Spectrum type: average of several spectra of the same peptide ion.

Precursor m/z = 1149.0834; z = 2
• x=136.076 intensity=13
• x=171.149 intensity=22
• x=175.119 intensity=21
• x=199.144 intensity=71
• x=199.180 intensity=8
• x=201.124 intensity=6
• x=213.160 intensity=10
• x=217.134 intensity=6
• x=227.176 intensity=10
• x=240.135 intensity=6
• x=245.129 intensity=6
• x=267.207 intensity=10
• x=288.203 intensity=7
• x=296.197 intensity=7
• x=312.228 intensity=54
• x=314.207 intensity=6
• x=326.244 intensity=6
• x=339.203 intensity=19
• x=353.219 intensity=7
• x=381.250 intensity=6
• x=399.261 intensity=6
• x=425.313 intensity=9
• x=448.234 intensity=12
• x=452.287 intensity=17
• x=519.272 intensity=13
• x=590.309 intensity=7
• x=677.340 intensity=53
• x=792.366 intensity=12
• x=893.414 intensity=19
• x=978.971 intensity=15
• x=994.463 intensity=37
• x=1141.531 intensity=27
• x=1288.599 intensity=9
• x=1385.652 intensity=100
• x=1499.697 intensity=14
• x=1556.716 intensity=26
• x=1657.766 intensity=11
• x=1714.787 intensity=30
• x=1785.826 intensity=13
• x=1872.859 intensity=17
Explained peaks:
y1 175.12
y2 288.20
y3 448.23
y4 519.27
y5 590.31
y6 677.34
y7 792.37
y8 893.41
y9 994.46
y10 1141.53
y11 1288.60
y12 1385.65
y13 1499.70
y14 1556.72
y15 1657.77
y16 1714.79
y17 1785.83
y18 1872.86
b2 199.14
b3 312.23
b4 425.31
a2 171.15
internal-IL-28 199.18
internal-LS 201.12
internal-VI 213.16
internal-PF-28 217.13
internal-IL 227.18
internal-PF 245.13
internal-ILS-18 296.20
internal-ILS 314.21
internal-VIL 326.24
Assignment: VVILSAGTGNPFFTTDSAAC[+57.0215]LR (0.99)
Mods: carbamidomethylation on C20
Molecular formula: C101H161N27O32S
Intensity explained: 87%
Backbone bonds with an ion: 20 of 21
Protein: Uridylate kinase (pyrH, P0A7E9)
Stretches of unproven order: none

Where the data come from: Material from Escherichia coli was analysed. How were the ions fragmented? By HCD.